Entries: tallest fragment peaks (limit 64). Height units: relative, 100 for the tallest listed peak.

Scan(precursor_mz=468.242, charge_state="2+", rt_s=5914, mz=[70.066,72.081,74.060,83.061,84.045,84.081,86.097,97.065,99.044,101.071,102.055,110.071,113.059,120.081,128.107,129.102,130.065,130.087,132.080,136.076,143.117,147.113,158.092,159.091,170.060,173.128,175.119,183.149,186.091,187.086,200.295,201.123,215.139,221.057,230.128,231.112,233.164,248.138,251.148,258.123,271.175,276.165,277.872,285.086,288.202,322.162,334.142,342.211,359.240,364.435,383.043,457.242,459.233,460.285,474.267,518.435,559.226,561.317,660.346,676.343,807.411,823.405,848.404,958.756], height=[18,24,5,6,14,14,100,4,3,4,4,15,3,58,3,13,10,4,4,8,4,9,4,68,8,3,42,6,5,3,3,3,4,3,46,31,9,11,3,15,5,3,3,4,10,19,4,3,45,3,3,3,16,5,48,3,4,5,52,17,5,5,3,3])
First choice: QFWDALR
ID confidence: almost certain
Modified residues: none; Calculated mass: 934.4661 Da; Cleavages seen: 6 of 6; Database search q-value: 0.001; Order not fixed by the main ion series: none
Fragment matches:
- L/I immonium, 86.097
- W immonium, 159.091
- F immonium, 120.081
- y5, 660.346
- y4, 474.267
- y3, 359.240
- y1, 175.119
- y5-NH3++, 322.162
- precursor-H2O++, 459.233
- b2-H2O, 258.123
- Q-NH3 immonium, 84.045
- a2, 248.138
- y2, 288.202
- y2-NH3, 271.175
- y6, 807.411
- y1-NH3, 158.092
- a1, 101.071
- b4-H2O, 559.226
- y3-NH3, 342.211
- y4-NH3, 457.242

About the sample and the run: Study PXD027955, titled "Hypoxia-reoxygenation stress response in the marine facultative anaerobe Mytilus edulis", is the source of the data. The sample analysed here came from Mytilus edulis. Recorded for this sample: material: digestive gland mitochondria; extract: phosphoprotein enrichment; treatment: hypoxia-reoxygenation (10 min anoxia, 15 min reoxygenation). The sample was digested using trypsin. Which instrument? Q Exactive.